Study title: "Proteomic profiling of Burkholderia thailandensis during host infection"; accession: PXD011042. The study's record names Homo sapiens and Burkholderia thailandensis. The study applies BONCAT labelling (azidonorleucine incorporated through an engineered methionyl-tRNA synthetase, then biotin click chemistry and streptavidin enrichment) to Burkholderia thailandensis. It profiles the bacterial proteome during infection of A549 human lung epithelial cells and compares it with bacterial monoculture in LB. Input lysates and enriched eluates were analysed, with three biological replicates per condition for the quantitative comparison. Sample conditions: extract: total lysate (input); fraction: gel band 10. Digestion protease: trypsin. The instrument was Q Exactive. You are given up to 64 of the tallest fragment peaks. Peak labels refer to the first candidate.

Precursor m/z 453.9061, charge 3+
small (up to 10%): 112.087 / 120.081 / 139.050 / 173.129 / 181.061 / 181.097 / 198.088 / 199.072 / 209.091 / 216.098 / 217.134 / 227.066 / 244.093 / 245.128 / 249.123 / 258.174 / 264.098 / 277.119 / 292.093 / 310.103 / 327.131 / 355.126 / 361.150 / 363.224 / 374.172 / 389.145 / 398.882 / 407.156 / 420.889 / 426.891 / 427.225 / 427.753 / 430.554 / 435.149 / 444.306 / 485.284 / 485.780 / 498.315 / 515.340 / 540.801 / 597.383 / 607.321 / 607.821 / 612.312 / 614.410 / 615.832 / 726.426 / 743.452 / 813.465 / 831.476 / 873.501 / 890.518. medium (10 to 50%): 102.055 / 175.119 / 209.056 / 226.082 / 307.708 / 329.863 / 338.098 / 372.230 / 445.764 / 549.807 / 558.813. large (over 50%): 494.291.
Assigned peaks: {"a1": 102.055, "immonium R-NH3": 112.087, "immonium F": 120.081, "y1": 175.119, "a2": 216.098, "internal PF-CO": 217.134, "b2-H2O": 226.082, "b2-NH3": 227.066, "b2": 244.093, "internal PF": 245.128, "internal FE-CO": 249.123, "y4^2": 258.174, "internal FE": 277.119, "y5^2": 307.708, "y8^3": 329.863, "b3-H2O": 355.126, "y6-H2O^2": 363.224, "y6^2": 372.230, "internal EPF": 374.172, "y3": 444.306, "y7^2": 445.764, "y8-H2O^2": 485.284, "y8-NH3^2": 485.780, "y8^2": 494.291, "y4-NH3": 498.315, "y4": 515.340, "y9-H2O^2": 549.807, "y9^2": 558.813, "y5-NH3": 597.383, "y10-NH3^2": 607.321, "y10-NH3^2 isotope": 607.821, "y5": 614.410, "y10^2": 615.832, "y6-NH3": 726.426, "y6": 743.452, "y7-NH3": 873.501, "y7": 890.518}
Assignment: ENEPFEVAIRR
Probability: 0.99
Alternative assignments: none
Mods: none; Chemical formula: C59H94N18O19; Precursor error: +1.6 ppm; Cleavages seen: 9 of 10; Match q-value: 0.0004; Protein match: Small ribosomal subunit protein bS21A (rpsU1, Q2STR0); Species: Burkholderia thailandensis